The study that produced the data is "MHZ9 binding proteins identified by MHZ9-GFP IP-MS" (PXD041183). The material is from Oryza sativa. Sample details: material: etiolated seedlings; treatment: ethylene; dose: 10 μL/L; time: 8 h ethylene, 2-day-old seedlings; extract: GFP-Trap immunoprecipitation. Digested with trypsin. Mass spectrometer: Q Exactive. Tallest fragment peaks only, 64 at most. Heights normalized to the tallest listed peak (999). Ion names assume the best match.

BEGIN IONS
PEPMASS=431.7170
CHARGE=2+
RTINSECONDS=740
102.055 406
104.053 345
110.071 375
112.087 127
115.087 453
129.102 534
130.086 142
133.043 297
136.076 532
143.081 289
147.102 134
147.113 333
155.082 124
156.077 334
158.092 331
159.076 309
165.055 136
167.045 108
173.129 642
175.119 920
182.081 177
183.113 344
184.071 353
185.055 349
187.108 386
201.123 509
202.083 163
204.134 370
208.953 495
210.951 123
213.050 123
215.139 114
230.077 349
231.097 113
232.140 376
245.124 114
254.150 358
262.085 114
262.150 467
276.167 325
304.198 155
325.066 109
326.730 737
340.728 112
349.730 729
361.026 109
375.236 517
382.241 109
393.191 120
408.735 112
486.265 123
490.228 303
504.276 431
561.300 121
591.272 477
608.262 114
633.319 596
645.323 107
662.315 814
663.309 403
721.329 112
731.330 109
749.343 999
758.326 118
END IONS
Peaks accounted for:
m/z 175.119: y1 +R
m/z 232.140: y2 +G
m/z 490.228: y4 +EE
m/z 591.272: y5 +T
m/z 662.315: y6 +A
m/z 749.343: y7 +S
m/z 201.123: b2 +LS
m/z 158.092: y1-NH3
m/z 731.330: y7-H2O
m/z 183.113: b2-H2O
m/z 254.150: b3-H2O
m/z 173.129: a2
m/z 102.055: immonium E
m/z 112.087: immonium R-NH3
Proposed peptide: LSATEEGR
Assignment confidence: secure, 99%
Calculated mass: 861.4192 Da
Share of listed intensity explained: 33%
Bond coverage: 6 of 7
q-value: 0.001
Measured neutral mass: 861.419 Da
Stretches of unproven order: none